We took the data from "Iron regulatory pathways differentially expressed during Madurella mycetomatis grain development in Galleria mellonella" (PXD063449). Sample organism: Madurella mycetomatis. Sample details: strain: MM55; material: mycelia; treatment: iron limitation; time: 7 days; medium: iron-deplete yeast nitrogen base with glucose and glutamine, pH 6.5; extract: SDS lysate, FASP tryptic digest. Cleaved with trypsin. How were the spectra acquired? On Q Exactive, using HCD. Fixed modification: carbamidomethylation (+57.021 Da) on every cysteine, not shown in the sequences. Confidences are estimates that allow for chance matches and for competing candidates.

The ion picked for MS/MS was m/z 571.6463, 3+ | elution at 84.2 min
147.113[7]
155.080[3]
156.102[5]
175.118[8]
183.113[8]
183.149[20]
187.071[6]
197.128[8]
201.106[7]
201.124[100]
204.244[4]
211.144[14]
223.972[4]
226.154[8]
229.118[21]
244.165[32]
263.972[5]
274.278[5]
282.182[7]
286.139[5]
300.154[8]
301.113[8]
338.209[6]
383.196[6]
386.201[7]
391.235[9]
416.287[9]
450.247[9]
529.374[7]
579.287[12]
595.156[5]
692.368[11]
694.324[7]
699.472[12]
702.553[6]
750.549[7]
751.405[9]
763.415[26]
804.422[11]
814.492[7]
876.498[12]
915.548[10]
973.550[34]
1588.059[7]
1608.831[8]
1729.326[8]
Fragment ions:
  175.118 y1
  450.247 y3
  579.287 y4
  692.368 y5
  763.415 y6
  876.498 y7
  973.550 y8
  229.118 b2
  300.154 b3
  383.196 b4-H2O
  201.124 a2
  183.149 PI-CO internal
  211.144 PI internal
  282.182 PLA internal
Proposed peptide: DIATEPIPLALEQFR (0.99)
PTMs: none; Mass error: +1.5 ppm; Bonds covered: 9 of 14; Species: Madurella mycetomatis; Measured neutral mass: 1711.917 Da; Order taken from the database: D1-I2, T4-I7, Q13-F14
Another precursor seems to contribute: DLTDGLLGLVK [z=2] - y1 147.113, y4 416.287, y5 529.374, y7 699.472, y9 915.548